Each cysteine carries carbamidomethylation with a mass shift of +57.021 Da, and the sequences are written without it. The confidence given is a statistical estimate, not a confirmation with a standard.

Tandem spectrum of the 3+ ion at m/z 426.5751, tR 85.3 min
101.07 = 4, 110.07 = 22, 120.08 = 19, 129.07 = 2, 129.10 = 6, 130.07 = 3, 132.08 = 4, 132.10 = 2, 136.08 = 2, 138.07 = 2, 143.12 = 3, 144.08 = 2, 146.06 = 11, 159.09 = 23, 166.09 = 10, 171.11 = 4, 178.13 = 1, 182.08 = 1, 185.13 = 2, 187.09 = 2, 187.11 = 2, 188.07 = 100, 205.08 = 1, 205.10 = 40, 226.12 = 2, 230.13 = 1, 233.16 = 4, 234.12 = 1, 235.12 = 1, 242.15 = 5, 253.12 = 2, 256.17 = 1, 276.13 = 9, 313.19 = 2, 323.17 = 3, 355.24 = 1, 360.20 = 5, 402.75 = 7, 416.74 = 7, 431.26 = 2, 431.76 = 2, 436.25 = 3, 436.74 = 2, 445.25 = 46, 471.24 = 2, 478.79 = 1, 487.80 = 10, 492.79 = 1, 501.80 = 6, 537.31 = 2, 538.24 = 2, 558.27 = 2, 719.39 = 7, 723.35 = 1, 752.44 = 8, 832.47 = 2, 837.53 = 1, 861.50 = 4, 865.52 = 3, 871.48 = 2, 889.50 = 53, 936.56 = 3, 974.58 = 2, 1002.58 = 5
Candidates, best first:
1) HPRIASGLGLAW | 0.99
Elemental formula: C59H92N18O14; Precursor mass error: -0.4 ppm; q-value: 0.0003; Protein match: Glutathione S-transferase 3, mitochondrial (MGST3, O14880); Taxon: Homo sapiens; Neutral mass: 1276.703 Da
Annotation:
y(1) 205.10
y(2) 276.13
b(2) 235.12
b(7) 719.39
b(7)^2 360.20
b(8) 832.47
b(8)^2 416.74
b(9) 889.50
b(9)^2 445.25
b(10) 1002.58
b(10)^2 501.80
b(11)^2 537.31
y(1)-H2O 187.09
b(3)-H2O^2 187.11
b(9)-H2O 871.48
b(9)-H2O^2 436.25
b(9)-NH3^2 436.74
b(10)-H2O^2 492.79
a(9) 861.50
internal-GL-CO 143.12
internal-GL 171.11
internal-IA 185.13
internal-GLA 242.15
internal-LGLA 355.24
imm(H) 110.07
imm(W) 159.09

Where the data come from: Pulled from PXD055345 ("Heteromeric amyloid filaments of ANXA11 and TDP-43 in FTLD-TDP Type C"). Sample species: Homo sapiens. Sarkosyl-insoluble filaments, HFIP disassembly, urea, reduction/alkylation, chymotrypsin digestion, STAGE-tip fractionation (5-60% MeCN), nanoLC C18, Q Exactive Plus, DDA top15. Sample conditions: material: prefrontal cortex, sarkosyl-insoluble filament extract; clinical group: FTLD-TDP type C; extract: sarkosyl-insoluble, chymotrypsin digest; fraction: 3. Digest: chymotrypsin. The fragmentation method was HCD, and the measurements were made on Q Exactive Plus.